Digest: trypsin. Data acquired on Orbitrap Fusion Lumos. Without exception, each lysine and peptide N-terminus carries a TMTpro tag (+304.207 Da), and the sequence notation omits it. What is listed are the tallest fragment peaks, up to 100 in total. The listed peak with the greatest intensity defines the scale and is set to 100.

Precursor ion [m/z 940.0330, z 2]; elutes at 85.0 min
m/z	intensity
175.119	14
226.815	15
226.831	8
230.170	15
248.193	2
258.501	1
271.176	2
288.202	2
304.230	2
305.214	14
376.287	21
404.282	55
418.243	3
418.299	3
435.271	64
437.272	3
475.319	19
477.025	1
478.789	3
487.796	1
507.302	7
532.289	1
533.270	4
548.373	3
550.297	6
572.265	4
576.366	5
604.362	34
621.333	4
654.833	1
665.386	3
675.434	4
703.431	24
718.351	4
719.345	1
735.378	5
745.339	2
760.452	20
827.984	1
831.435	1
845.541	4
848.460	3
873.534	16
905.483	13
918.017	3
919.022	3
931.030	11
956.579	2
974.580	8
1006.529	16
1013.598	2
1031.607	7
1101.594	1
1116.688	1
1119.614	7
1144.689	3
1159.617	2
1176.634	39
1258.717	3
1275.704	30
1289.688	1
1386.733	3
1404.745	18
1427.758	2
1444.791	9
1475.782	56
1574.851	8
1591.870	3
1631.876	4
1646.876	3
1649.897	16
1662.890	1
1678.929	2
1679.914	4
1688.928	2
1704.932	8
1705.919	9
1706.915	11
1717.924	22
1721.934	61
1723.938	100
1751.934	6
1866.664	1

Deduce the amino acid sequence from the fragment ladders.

A neutral mass of 1878.051 Da follows from the precursor at m/z 940.0330 with charge 2+.

From the C-terminus, the y series, with water plus one proton (19.018) as its origin:
y1 175.119: +156.101 = R
y2 288.202: +113.083 = L/I
y3 435.271: +147.069 = F
y4 550.297: +115.026 = D
y5 621.333: +71.036 = A
y6 735.378: +114.045 = N
y7 848.460: +113.082 = L/I
y8 905.483: +57.023 = G
y9 1006.529: +101.046 = T
y10 1119.614: +113.085 = L/I
y11 1176.634: +57.020 = G
y12 1275.704: +99.070 = V
y13 1404.745: +129.041 = E
y14 1475.782: +71.037 = A
Remainder from the last y ion to MH+: 403.28 = V with the terminal +304.21

Reading the b ions from the N-terminus, with a proton (1.007) as the start:
b1 404.282: +403.275 = V with the terminal +304.21
b2 475.319: +71.037 = A
b3 604.362: +129.043 = E
b4 703.431: +99.069 = V
b5 760.452: +57.021 = G
b6 873.534: +113.082 = L/I
b7 974.580: +101.046 = T
b8 1031.607: +57.027 = G
b9 1144.689: +113.082 = L/I
b? 1444.791: +300.102 = an open gap
b? 1591.870: +147.079 = F
Step from the last b ion to MH+ less water: 269.18 = a gap (could be L/I + R, in either order)

The matching sequence is VAEVGITGLNADFLR, which has a calculated mass of 1878.054 Da. Caveat: nothing in these steps tells L from I.

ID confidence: near certain
Peaks accounted for: y1 at 175.12, y2 at 288.20, y3 at 435.27, y4 at 550.30, y5 at 621.33, y6 at 735.38, y7 at 848.46, y8 at 905.48, y9 at 1006.53, y10 at 1119.61, y11 at 1176.63, y12 at 1275.70, y13 at 1404.75, y14 at 1475.78, b1 at 404.28, b2 at 475.32, b3 at 604.36, b4 at 703.43, b5 at 760.45, b6 at 873.53, b7 at 974.58, b8 at 1031.61, b9 at 1144.69, b12 at 1444.79, b13 at 1591.87, b14 at 1704.93, y2-17 at 271.18, y3-17 at 418.24, y4-18 at 532.29, y4-17 at 533.27, y6-17 at 718.35, y7-17 at 831.44, y10-18 at 1101.59, y11-17 at 1159.62, y13-18 at 1386.73, b7-18 at 956.58, b8-18 at 1013.60, b12-17 at 1427.76, a1 at 376.29, a3 at 576.37, a4 at 675.43, a6 at 845.54, a9 at 1116.69, prec-18^2 at 931.03, whole tag at 305.21